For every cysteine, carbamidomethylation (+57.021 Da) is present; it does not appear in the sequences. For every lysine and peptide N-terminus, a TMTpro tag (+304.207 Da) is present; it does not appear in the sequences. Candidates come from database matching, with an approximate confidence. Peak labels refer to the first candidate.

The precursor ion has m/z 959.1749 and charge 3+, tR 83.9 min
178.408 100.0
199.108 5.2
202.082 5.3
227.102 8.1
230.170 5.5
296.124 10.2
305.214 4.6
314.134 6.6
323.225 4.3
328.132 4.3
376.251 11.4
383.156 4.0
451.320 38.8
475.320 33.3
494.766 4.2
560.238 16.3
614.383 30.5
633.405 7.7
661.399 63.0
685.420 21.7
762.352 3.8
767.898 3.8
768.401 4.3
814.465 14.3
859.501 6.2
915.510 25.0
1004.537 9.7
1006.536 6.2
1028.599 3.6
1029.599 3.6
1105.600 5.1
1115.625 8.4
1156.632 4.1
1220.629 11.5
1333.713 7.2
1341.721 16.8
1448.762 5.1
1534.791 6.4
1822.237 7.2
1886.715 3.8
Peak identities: {"y1": 451.32, "y2": 614.38, "y3": 685.42, "y4": 814.47, "y5": 915.51, "y6": 1028.60, "y7": 1115.63, "y9": 1341.72, "b1": 376.25, "b2": 475.32, "b3": 661.40, "b5": 859.50, "b6": 1006.54, "b7": 1105.60, "b8": 1220.63, "b9": 1333.71, "b11": 1534.79, "b8-64": 1156.63, "a3": 633.41, "int. PT": 199.11, "int. NS": 202.08, "int. PE": 227.10, "int. SPE-18": 296.12, "int. SPE": 314.13, "int. PTM(ox)VD": 560.24, "whole tag": 305.21, "y6 iso1": 1029.60}
Possible identities:
- AVWPTM(ox)VDINSPESLTEAYK [0.99]
PTMs: oxidation on M6
Mass error: +2.0 ppm
Intensity explained: 70%
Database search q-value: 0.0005
Protein match: Peroxisomal acyl-coenzyme A oxidase 1 (ACOX1, Q15067)
Residues: 469-488
Species: Homo sapiens
Neutral mass: 2874.503 Da
Specificity: one end was not made by the enzyme

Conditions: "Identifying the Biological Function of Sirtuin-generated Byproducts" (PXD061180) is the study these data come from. Sample: Homo sapiens. Recorded for this sample: strain: HCT116; material: cell lysate; extract: soluble fraction after 48-58 °C heat gradient; multiplexed treatments: water control, O-acetyl-ADP-ribose, ADP-ribose, nicotinamide, NAD, AMP (1 mM each). The sample was digested using trypsin. How were the spectra acquired? On Orbitrap Fusion Lumos, using HCD.